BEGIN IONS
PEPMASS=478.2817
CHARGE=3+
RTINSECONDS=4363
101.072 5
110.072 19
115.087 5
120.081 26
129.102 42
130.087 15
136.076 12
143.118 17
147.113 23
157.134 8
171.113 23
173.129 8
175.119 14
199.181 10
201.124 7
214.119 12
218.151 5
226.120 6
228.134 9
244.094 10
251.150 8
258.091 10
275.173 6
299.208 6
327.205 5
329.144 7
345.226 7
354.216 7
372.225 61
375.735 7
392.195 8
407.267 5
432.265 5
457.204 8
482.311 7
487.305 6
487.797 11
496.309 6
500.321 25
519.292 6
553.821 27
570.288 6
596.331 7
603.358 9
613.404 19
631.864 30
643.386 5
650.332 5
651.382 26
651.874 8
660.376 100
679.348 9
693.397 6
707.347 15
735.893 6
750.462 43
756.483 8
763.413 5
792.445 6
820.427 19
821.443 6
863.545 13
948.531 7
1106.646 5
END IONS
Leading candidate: LGGVDQIHIKPGAK (99%)
Modified residues: none
Elemental formula: C64H109N19O18
Mass error: +2.4 ppm
Bonds covered: 13 of 13
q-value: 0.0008
Protein's organism: Homo sapiens
Measured neutral mass: 1431.823 Da
Specificity: one end was not made by the enzyme
Order not fixed by the main ion series: none
Annotation: y(1) (147.113), y(2) (218.151), y(3) (275.173), y(4) (372.225), y(5) (500.321), y(6) (613.404), y(7) (750.462), y(7)++ (375.735), y(8) (863.545), y(9)++ (496.309), y(10) (1106.646), y(10)++ (553.821), y(11)++ (603.358), y(12)++ (631.864), y(13)++ (660.376), b(2) (171.113), b(3) (228.134), b(4) (327.205), b(6) (570.288), b(8) (820.427), y(1)-H2O (129.102), y(1)-NH3 (130.087), y(2)-NH3 (201.124), y(4)-H2O (354.216), y(9)-NH3++ (487.797), a(2) (143.118), a(4) (299.208), int GGV (214.119), int PGA (226.120), int DQ (244.094), int IH (251.150), int GGVD (329.144), imm. Q (101.072), imm. H (110.072)

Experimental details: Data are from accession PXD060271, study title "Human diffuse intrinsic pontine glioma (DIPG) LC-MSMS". The sample under study is from Homo sapiens. Sample conditions: material: cells; extract: anti-Flag immunoprecipitation. Enzyme: trypsin. The instrument in this experiment was Q Exactive HF; ions were fragmented by HCD.